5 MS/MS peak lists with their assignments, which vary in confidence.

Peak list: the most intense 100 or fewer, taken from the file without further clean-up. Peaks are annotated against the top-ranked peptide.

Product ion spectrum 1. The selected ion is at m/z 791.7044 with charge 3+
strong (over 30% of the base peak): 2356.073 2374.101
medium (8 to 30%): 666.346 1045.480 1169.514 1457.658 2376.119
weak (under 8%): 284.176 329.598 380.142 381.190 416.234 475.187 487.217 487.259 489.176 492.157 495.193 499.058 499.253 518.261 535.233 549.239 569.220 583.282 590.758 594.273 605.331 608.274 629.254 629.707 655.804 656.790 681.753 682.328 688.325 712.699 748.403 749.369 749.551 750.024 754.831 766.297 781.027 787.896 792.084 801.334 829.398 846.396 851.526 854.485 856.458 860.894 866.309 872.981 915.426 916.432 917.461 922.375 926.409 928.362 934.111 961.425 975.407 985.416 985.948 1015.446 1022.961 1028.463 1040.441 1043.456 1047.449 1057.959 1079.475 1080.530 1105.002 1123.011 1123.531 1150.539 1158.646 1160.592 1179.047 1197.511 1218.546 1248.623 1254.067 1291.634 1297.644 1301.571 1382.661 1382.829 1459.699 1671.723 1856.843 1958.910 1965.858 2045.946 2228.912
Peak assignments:
| m/z | ion |
|---|---|
| 666.346 | y_6 |
| 829.398 | y_7 +Y |
| 916.432 | y_8 +S |
| 1045.480 | y_9 +E |
| 1382.661 | y_12 +SHL |
| 1856.843 | y_16 |
| 1022.961 | y_18^2+ +ST |
| 1123.011 | y_20^2+ +SI |
| 608.274 | b_11^2+ |
| 1457.658 | b_13 +LE |
| 926.409 | b_17^2+ |
| 1028.463 | y_9-NH3 |
| 499.253 | b_5-H2O |
| 487.217 | b_9-H2O^2+ |
| 1197.511 | b_11-H2O |
| 655.804 | b_12-H2O^2+ |
| 975.407 | b_18-NH3^2+ |
| 1105.002 | b_20-H2O^2+ |
Possible peptides:
* QSISTHSSYSHLESYSGN[+0.9840]FLK (85%)
Intensity explained: 18% | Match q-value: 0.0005 | Species: Mus musculus

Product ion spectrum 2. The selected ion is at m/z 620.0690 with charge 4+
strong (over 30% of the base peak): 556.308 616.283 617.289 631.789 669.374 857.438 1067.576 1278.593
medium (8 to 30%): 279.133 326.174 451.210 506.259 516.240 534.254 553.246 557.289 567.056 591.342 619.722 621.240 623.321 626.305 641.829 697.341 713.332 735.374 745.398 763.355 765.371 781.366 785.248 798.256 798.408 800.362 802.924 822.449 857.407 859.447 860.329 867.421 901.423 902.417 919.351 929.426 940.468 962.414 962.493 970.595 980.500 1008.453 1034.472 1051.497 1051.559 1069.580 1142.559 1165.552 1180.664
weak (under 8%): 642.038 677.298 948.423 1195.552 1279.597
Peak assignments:
| m/z | ion |
|---|---|
| 556.308 | y_4 |
| 669.374 | y_5 +I |
| 857.438 | y_7 +GM |
| 1067.576 | y_9 +PL |
| 1180.664 | y_10 +L |
| 616.283 | b_5 |
| 763.355 | b_6 +F |
| 1195.552 | b_10 |
| 929.426 | b_8-H2O |
| 1278.593 | b_11-H2O |
| 1142.559 | b_20-H2O^2+ |
| 534.254 | int PSTFT |
| 713.332 | int PSFHFP |
| 617.289 | b_5 isotope |
| 1279.597 | b_11-H2O isotope |
Possible peptides:
* FPSFHFPSTFTLPLGMIFHPR with an M+1 precursor (90%)
Intensity explained: 40% | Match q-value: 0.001 | Species: Mus musculus

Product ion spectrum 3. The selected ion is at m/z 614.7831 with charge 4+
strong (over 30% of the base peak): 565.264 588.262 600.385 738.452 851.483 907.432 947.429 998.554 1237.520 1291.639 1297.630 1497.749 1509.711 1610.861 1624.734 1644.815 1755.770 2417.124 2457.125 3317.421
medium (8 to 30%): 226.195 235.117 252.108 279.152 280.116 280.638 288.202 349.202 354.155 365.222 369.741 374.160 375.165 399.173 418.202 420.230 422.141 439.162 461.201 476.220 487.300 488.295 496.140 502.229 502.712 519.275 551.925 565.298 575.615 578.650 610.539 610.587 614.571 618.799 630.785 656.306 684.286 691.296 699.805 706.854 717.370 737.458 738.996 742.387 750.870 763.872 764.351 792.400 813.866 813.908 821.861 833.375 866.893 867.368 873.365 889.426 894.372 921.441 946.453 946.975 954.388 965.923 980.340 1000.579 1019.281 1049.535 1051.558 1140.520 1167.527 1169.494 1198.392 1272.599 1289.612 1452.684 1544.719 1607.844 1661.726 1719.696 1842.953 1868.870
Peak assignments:
| m/z | ion |
|---|---|
| 487.300 | y_5 |
| 600.385 | y_6 +L |
| 851.483 | y_8 +NH |
| 998.554 | y_9 +F |
| 565.298 | y_10^2+ +M |
| 1289.612 | y_11 +C[+57.0215] |
| 1452.684 | y_12 +Y |
| 1509.711 | y_13 +G |
| 1624.734 | y_14 +D |
| 1755.770 | y_15 +M |
| 1868.870 | y_16 +L |
| 588.262 | b_5 |
| 947.429 | b_8 +LMD |
| 502.712 | b_9^2+ +G |
| 1719.696 | b_14 |
| 1272.599 | y_11-NH3 |
| 610.539 | precursor-NH3^4+ |
Possible peptides:
* HAQHNLMDGYC[+57.0215]MFNHLAVAAR (99%)
Intensity explained: 26% | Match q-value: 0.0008 | Species: Mus musculus

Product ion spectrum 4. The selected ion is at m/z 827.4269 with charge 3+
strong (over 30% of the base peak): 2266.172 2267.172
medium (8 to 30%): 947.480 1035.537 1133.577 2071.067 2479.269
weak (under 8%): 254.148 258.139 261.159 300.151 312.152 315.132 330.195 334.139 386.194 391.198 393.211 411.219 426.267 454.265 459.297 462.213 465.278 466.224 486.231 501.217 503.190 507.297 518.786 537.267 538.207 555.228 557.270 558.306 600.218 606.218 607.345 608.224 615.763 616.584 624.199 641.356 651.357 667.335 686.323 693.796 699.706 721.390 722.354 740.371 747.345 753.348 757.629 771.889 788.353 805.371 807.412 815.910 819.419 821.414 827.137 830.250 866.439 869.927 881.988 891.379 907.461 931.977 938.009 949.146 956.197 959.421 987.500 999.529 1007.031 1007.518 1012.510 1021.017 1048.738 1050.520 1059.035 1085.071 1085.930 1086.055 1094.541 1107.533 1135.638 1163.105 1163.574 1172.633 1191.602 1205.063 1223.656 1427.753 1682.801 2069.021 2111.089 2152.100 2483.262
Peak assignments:
| m/z | ion |
|---|---|
| 607.345 | y_5 |
| 947.480 | y_8 +PQD |
| 1007.031 | y_17^2+ |
| 1035.537 | y_18^2+ +G |
| 1085.071 | y_19^2+ +V |
| 2266.172 | y_20 +P |
| 1133.577 | y_20^2+ |
| 312.152 | b_3 +DVP |
| 411.219 | b_4 +V |
| 815.910 | b_15^2+ |
| 1682.801 | y_14-NH3 |
| 2152.100 | y_19-NH3 |
| 393.211 | b_4-H2O |
| 537.267 | b_6-H2O |
| 807.412 | b_15-NH3^2+ |
| 821.414 | precursor-H2O^3+ |
| 254.148 | int PVG |
| 454.265 | int PVGSI |
| 2267.172 | y_20 isotope |
Possible peptides:
* DVPVGSIIC[+57.0215]ITVEKPQDIEAFK + a sodium ion in place of a proton (+21.982 Da) (site open) (40%)

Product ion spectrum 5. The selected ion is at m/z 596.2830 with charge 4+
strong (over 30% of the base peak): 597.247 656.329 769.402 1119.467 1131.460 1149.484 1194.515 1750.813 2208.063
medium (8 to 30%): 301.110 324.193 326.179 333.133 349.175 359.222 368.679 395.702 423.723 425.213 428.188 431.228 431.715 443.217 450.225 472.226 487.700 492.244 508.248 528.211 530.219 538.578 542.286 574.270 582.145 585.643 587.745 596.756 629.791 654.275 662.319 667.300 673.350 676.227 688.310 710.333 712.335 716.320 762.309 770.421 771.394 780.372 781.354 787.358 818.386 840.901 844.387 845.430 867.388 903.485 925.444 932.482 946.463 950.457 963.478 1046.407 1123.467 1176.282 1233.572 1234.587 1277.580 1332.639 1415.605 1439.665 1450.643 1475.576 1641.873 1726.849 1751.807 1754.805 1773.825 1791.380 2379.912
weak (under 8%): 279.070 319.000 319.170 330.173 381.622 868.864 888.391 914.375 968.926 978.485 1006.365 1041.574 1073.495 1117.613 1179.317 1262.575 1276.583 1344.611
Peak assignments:
| m/z | ion |
|---|---|
| 443.217 | y_3 +HMR |
| 542.286 | y_4 +V |
| 656.329 | y_5 +N |
| 769.402 | y_6 +L |
| 932.482 | y_7 +Y |
| 1233.572 | y_10 +N[+0.9840]GE |
| 1332.639 | y_11 +V |
| 710.333 | y_12^2+ +S |
| 1750.813 | y_15 +HGH |
| 925.444 | y_16^2+ +V |
| 2208.063 | y_20 |
| 963.478 | b_10 |
| 1450.643 | b_15 |
| 538.578 | b_16^3+ +Y |
| 867.388 | y_15-NH3^2+ |
| 301.110 | b_4-H2O |
| 1751.807 | y_15 isotope |
Possible peptides:
* SSSGTLVHGHSVN[+0.9840]GEYLNVHMR (95%)
Intensity explained: 25% | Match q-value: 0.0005 | Species: Mus musculus

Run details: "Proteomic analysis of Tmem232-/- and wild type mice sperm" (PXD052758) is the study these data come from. The sample was obtained from Mus musculus. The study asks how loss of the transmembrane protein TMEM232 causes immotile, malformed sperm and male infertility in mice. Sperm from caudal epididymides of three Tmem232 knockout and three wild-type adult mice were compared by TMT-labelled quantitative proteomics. For digestion, trypsin was used. Analysis was carried out on timsTOF Pro. Fragments with a clear isotope pattern were recalculated as singly charged ions.